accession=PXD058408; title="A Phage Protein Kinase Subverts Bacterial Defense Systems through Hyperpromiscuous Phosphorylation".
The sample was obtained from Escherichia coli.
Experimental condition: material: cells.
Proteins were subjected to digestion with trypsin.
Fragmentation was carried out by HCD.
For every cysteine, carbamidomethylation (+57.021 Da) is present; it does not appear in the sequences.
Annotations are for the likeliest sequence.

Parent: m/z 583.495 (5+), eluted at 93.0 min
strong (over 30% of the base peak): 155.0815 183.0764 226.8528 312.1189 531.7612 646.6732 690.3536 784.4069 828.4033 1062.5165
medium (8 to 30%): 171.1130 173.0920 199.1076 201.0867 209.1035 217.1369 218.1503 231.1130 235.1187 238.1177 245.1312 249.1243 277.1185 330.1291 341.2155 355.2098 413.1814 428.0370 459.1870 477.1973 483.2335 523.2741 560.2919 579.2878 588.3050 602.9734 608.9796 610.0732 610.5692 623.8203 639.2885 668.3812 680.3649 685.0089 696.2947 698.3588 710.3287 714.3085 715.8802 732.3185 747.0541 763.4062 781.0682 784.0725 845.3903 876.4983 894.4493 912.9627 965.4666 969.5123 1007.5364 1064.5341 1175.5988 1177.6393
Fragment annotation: {"GI internal": 171.1130, "a(2)": 173.0920, "b(2)-H2O": 183.0764, "PT internal": 199.1076, "b(2)": 201.0867, "HA internal": 209.1035, "IM-CO internal": 217.1369, "y(2)": 218.1503, "PH internal": 235.1187, "IM internal": 245.1312, "EF-CO internal": 249.1243, "EF internal": 277.1185, "b(3)-H2O": 312.1189, "b(3)": 330.1291, "y(3)": 355.2098, "b(4)-H2O": 459.1870, "b(4)": 477.1973, "y(8)++": 483.2335, "y(14)+++": 523.2741, "y(9)++": 531.7612, "y(10)++": 588.3050, "y(16)+++": 608.9796, "y(11)++": 623.8203, "y(17)+++": 646.6732, "y(6)": 668.3812, "y(12)++": 680.3649, "y(18)+++": 690.3536, "b(7)-H2O": 714.3085, "y(13)++": 715.8802, "b(7)": 732.3185, "y(20)+++": 747.0541, "y(14)++": 784.4069, "y(7)": 828.4033, "y(16)++": 912.9627, "y(8)": 965.4666, "y(17)++": 969.5123, "y(9)": 1062.5165, "y(10)": 1175.5988}
ID: EAEFPTGIMLEQHAIAIPHCEAIHAK, 0.99
Chemical formula: C129H201N35O38S2; Protein match: PTS system galactitol-specific EIIA component (gatA, P69814)